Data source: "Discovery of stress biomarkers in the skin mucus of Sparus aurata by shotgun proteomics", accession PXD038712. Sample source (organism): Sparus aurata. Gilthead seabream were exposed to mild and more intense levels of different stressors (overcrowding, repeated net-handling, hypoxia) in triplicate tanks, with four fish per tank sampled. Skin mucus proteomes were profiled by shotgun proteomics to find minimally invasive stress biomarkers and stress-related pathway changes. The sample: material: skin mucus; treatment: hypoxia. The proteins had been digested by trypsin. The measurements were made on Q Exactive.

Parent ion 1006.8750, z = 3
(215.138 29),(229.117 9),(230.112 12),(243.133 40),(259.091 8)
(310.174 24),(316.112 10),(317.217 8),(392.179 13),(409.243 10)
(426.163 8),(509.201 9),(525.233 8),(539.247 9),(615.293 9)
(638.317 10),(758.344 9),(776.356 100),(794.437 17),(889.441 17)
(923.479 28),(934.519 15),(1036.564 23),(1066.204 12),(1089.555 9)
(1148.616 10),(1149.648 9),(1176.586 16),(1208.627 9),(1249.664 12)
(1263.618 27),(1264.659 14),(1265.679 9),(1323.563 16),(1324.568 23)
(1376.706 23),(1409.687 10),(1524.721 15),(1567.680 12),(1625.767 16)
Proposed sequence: LETQLTENNIVKEELDLLESANIVYK
Confidence in the match: highly likely, 90%
Mods: none
Calculated monoisotopic mass: 3017.5809 Da
Explained intensity: 28%
Bond coverage: 7 of 25
From protein: Prefoldin subunit 6 (PFDN6, A0A671WJ76)
Position in protein: 42-67
Protein's organism: Sparus aurata
Neutral mass: 3017.603 Da
Residues the ladder does not order: L1-E2, T3-D16, S20-I23, Y25-K26
Peak annotations: 215.14 a2, 243.13 b2, 310.17 y2, 409.24 y3, 794.44 y7, 923.48 y8, 1036.56 y9, 1149.65 y10, 1208.63 y21-H2O++